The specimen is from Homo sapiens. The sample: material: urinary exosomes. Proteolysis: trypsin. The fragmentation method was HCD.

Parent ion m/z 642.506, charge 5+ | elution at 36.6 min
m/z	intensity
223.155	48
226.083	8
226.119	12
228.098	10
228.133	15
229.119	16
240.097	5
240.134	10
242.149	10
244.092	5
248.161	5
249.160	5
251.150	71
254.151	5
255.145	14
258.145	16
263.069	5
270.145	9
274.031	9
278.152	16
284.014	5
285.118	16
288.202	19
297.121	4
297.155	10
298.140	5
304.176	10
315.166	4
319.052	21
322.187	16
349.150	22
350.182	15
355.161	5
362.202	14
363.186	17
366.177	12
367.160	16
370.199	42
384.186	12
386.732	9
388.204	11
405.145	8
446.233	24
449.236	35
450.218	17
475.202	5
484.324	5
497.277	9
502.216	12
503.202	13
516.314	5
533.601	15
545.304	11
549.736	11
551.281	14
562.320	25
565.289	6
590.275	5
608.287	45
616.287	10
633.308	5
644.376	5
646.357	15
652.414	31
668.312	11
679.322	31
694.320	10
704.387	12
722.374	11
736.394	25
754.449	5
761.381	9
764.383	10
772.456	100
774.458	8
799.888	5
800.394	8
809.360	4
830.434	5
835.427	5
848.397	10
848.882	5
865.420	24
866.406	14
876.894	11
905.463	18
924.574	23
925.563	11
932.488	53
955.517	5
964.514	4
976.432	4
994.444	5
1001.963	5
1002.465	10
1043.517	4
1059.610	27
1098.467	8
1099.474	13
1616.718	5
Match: HLHALAFDSRPSHEMTDGLVEGEAGTSSEK (0.90)
PTMs: none
Molecular formula: C135H210N40O49S
Theoretical neutral mass: 3207.4891 Da
Intensity explained: 30%
Bond coverage: 12 of 29
From protein: Solute carrier family 12 member 3 (SLC12A3, P55017)
Protein positions: 99-128
Fragment assignments:
b2 251.150
a2 223.155
y6 608.287
b3-H2O 370.199
y7 679.322
b15^2+ 865.420
b8 905.463
y3 363.186
y4 450.218
b6^2+ 322.187
y2-H2O 258.145
b14^3+ 533.601
b18^3+ 668.312
b3 388.204
b18^2+ M+1 1002.465
b14^2+ M+1 800.394
internal-MTDG 405.145
y6-H2O 590.275
y10 994.444
b18^2+ 1001.963
b14^2+ 799.888
y10-H2O 976.432